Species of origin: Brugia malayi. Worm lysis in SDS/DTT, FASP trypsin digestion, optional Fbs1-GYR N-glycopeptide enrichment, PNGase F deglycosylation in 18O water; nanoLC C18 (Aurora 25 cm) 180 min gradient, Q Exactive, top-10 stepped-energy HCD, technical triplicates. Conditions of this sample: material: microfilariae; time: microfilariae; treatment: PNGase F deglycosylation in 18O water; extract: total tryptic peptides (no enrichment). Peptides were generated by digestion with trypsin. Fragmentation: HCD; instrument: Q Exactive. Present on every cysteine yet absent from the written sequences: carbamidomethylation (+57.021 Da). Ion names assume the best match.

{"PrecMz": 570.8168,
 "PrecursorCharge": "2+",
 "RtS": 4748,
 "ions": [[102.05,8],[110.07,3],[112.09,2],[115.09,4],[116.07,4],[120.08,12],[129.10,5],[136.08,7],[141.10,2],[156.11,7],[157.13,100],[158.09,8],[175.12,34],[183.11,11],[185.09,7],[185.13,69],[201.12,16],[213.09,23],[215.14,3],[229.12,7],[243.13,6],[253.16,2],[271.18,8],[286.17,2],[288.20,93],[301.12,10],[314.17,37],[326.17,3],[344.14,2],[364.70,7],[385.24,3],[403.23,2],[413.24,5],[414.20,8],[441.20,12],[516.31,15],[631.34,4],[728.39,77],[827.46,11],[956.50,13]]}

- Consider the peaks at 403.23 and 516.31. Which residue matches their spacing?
  Taking the difference yields 113.08, in agreement with leucine or isoleucine (L/I), residue mass 113.08.

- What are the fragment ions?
  175.12 (y1), 288.20 (y2), 403.23 (y3), 516.31 (y4), 631.34 (y5), 728.39 (y6), 364.70 (y6++), 827.46 (y7), 956.50 (y8), 185.13 (b2), 314.17 (b3), 413.24 (b4), 158.09 (y1-NH3), 271.18 (y2-NH3), 157.13 (a2), 286.17 (a3), 385.24 (a4), 185.09 (internal PD-CO), 201.12 (internal EV-CO), 213.09 (internal PD), 215.14 (internal LE-CO), 229.12 (internal EV), 243.13 (internal LE), 326.17 (internal EVP), 344.14 (internal DID), 441.20 (internal EVPD), 102.05 (imm E), 112.09 (imm R-NH3)

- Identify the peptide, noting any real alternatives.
  ALEVPDIDIR (near certain)

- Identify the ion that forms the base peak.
  At m/z 157.13: a2, corresponding to the first 2 residues (AL), charge 1+, minus CO.

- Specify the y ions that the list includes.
  y1, y2, y3, y4, y5, y6, y7 and y8.

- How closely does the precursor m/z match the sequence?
  m/z calculated: 570.8166. Resulting error: +0.4 ppm.